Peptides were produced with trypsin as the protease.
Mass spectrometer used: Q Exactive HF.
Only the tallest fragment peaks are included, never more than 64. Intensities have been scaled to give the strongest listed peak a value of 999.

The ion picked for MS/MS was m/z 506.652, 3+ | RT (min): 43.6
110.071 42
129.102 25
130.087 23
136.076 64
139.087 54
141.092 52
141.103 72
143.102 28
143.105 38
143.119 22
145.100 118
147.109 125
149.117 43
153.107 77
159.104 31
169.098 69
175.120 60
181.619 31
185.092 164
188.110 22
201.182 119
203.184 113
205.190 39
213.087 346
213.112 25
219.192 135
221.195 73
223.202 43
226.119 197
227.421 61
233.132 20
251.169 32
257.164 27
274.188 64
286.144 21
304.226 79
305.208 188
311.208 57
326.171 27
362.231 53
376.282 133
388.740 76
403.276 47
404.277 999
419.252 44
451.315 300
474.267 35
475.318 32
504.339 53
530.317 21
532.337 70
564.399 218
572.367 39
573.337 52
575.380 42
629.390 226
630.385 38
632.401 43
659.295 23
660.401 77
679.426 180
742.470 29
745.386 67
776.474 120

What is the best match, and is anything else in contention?
[iTRAQ8plex]-VPAGLPDLK[iTRAQ8plex] (0.99)

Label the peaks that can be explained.
ion	m/z
internal PA-CO	141.103
internal PA	169.098
internal PD-CO	185.092
internal PD	213.087
internal PAG	226.119
y2-NH3++	274.188
whole tag	305.208
a1+	376.282
y4++	388.740
b1+	404.277
y1+	451.315
y2+	564.399
b3+	572.367
b4+	629.390
y3+	679.426
b5+	742.470
y4+	776.474